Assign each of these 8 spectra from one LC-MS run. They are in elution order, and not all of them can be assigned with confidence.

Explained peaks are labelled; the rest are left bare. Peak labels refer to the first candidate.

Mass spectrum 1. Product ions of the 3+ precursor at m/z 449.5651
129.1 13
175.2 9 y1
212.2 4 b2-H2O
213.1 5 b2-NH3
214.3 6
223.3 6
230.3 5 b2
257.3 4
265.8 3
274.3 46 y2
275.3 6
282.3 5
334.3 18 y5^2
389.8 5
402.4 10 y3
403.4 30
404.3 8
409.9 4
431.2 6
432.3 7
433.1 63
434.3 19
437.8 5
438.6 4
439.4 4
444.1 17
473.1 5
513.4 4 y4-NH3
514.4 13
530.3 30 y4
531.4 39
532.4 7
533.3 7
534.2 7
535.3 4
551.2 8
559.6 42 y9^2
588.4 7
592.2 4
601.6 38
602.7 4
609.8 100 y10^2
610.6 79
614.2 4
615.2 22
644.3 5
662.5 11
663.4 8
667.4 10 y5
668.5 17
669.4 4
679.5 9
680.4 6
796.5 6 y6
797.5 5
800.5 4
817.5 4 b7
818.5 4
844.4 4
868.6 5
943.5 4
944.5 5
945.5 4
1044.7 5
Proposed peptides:
- KTSYAQ(+0.98)HQQVR, 65%
- KTSYAQHQQ(+0.98)VR, 20%
- KTSYAQHQ(+0.98)QVR, 10%

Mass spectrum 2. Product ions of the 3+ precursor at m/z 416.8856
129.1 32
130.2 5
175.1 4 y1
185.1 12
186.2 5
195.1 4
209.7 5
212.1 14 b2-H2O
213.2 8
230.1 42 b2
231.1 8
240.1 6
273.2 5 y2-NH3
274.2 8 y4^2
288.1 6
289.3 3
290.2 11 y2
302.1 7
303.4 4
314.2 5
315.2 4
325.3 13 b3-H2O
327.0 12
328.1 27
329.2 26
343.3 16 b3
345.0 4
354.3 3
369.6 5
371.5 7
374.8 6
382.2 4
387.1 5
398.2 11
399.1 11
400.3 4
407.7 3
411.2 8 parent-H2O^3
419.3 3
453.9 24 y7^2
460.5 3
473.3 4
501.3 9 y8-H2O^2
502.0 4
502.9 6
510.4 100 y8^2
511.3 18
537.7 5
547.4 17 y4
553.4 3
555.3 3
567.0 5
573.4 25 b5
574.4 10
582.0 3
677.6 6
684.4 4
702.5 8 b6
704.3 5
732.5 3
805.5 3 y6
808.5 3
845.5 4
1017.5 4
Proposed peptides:
- TKLTEEEKN(+0.98)R, 99%

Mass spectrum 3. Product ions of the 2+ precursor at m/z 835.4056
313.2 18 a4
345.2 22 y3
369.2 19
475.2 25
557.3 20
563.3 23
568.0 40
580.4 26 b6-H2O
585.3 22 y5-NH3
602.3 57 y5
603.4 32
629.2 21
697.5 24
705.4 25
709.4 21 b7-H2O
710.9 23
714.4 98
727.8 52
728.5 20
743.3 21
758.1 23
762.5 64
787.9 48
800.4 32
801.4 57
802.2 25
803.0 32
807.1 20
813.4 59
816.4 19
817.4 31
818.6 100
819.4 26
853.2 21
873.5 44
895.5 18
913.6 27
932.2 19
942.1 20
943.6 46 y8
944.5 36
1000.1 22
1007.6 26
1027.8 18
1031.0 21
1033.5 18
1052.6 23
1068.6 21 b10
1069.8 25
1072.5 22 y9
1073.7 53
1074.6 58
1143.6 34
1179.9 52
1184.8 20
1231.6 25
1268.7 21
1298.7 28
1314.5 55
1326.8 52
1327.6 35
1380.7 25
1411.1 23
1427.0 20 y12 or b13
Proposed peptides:
- VGSPQEEQNVQETPK, 60%

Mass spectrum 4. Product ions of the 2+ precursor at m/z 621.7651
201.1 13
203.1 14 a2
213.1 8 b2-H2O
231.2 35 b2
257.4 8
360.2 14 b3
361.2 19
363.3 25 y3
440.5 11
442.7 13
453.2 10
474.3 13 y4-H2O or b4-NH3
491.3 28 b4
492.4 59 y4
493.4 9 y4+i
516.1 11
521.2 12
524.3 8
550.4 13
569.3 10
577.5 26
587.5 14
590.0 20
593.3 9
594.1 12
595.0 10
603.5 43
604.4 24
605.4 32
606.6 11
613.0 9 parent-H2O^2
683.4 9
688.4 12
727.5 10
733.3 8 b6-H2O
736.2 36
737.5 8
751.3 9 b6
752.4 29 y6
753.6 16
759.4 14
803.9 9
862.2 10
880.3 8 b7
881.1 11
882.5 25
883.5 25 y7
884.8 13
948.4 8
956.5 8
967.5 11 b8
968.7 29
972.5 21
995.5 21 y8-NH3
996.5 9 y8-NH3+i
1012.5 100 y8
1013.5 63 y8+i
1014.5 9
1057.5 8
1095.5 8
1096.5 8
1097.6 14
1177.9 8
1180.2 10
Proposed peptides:
- TEEMLM(+15.99)Q(+0.98)SEK, 95%

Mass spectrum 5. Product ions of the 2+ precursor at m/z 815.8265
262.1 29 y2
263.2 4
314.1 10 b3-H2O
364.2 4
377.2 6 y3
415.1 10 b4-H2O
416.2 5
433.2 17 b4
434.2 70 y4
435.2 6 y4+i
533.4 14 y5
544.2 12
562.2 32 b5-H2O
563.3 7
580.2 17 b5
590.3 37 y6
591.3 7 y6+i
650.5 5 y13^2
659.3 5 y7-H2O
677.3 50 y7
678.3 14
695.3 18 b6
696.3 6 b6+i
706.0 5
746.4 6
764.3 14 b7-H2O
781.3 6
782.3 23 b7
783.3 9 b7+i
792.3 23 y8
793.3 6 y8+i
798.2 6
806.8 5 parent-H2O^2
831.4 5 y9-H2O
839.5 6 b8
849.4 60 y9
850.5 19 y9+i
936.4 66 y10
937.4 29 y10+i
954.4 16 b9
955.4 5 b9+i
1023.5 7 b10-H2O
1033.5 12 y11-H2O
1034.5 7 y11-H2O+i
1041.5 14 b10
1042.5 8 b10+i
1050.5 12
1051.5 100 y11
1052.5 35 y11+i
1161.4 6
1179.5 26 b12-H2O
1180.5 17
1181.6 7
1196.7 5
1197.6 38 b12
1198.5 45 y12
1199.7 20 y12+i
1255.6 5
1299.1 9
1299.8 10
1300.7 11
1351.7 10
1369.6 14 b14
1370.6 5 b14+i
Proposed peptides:
- DSETFN(+0.98)SGDSGVGDSR, 99%

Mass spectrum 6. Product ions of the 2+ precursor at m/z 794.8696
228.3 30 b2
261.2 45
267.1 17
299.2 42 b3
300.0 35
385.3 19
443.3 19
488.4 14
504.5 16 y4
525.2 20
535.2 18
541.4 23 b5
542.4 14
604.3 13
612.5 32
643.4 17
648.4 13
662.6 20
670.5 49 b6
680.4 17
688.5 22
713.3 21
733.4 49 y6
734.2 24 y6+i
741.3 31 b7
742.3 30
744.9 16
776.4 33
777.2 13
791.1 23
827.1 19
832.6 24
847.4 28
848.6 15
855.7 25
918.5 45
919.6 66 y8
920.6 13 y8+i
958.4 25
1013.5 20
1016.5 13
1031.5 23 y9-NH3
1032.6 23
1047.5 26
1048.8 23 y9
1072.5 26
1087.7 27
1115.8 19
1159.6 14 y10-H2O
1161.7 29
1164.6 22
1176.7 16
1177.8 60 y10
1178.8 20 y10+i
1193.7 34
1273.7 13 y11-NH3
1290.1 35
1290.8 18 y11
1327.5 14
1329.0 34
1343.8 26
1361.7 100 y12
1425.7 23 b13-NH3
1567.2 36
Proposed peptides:
- VQALEEAN(+0.98)NDLEN(+0.98)K, 40%
- VQALEEANN(+0.98)DLEN(+0.98)K, 35%
- VQALEEAN(+0.98)N(+0.98)DLENK, 15%

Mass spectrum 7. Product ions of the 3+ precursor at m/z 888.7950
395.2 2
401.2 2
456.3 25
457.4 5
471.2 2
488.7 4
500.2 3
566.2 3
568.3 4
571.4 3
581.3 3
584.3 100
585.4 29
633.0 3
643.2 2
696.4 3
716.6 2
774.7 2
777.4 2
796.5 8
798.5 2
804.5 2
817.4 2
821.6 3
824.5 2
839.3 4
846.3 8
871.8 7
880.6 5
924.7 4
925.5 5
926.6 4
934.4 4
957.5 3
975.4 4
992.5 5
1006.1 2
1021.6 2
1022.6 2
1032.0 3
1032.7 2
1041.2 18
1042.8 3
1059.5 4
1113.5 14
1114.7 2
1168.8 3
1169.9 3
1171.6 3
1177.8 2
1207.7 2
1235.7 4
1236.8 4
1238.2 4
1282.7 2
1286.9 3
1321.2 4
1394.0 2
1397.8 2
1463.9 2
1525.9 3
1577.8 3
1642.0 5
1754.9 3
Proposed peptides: unknown

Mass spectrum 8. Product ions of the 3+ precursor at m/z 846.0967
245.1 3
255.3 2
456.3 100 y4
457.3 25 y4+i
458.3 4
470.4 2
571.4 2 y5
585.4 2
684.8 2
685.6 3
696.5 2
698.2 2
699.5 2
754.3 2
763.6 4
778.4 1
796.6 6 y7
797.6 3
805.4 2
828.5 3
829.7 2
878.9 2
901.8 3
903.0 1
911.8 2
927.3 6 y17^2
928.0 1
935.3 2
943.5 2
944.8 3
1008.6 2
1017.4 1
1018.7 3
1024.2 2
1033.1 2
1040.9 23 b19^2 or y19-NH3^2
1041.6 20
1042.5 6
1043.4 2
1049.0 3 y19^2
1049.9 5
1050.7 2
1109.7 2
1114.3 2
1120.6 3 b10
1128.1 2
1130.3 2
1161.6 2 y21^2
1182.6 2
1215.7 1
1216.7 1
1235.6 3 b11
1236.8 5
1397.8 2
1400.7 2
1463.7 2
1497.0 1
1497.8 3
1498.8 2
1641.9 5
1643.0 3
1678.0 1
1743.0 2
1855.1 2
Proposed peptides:
- DVPKPM(+15.99)PQ(+0.98)PIDSSSPFPKDPALR, 65%

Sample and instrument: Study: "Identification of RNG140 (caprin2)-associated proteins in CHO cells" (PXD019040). organism=Rattus norvegicus. Conditions of this sample: strain: CHO; material: cells; genotype: stable expression of RNG140-GFP; treatment: anti-GFP immunoprecipitation; extract: immunoprecipitate, in-gel trypsin digest. Digestion enzyme: trypsin. The peptides were measured on LTQ Orbitrap Elite. Fragment m/z values are accurate only to about 0.5.